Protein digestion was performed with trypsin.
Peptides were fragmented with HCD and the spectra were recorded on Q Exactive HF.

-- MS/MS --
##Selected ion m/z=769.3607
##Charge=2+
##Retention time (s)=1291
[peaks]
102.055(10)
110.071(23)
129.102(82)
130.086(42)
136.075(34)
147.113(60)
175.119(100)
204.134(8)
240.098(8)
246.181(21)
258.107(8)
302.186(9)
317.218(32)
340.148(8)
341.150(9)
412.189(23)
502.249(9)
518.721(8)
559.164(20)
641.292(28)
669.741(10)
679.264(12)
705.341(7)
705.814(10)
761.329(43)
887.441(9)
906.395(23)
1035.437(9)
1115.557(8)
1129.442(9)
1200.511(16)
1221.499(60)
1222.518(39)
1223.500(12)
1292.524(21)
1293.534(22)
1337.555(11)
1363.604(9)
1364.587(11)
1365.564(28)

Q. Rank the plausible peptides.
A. EYRDDLNEADAVK [near certain, 99%]

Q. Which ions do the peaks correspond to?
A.
y1	147.113
y2	246.181
y3	317.218
b5	679.264
b7	906.395
b8	1035.437
b10	1221.499
y1-H2O	129.102
y1-NH3	130.086
a1	102.055
internal ADA	258.107
immonium Y	136.075

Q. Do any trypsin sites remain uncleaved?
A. Cleavage was missed after R3, for a total of 1.